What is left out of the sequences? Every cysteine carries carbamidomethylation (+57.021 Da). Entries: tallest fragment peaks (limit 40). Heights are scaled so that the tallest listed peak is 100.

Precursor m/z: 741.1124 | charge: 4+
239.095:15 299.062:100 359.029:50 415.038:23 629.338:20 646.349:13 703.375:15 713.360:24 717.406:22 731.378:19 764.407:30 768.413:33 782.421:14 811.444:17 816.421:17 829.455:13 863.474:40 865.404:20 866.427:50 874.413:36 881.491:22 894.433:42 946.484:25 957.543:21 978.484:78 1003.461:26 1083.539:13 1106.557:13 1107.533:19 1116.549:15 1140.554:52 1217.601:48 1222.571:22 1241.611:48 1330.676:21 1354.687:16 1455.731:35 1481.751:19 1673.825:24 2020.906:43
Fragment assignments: 717.406 [y6]; 946.484 [y8]; 1083.539 [y9]; 1140.554 [y10]; 1241.611 [y11]; 1354.687 [y12]; 1455.731 [y13]; 1673.825 [y15]; 829.455 [b7]; 811.444 [b7-H2O]
Candidate sequences:
- TVKVWNTIGECM[+15.9949]ATLTGHNDWVSAVR (good, 90%)
Modified residues: oxidation on M12
Theoretical neutral mass: 2960.4273 Da
Bond coverage: 9 of 25
Protein: Small ribosomal subunit protein RACK1 (ASC1, P83774)
Location: 131-156
Protein's organism: Candida albicans
Measured neutral mass: 2960.420 Da
Order not fixed by the main ion series: T1-T7, I8-C11, M12-A13, N19-D20, W21-R26

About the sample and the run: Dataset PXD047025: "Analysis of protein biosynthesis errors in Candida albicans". Taxonomy: Candida albicans. The study develops mass spectrometry and bioinformatics pipelines to detect low-level amino acid misincorporation across the Candida albicans proteome. It compares a wild-type strain with an engineered strain that misincorporates leucine at high levels at CUG codons. Each lysate was split into 8 gel fractions, and the fractions were reinjected using exclusion lists. Proteins were digested with trypsin. The mass spectrometer was Q Exactive.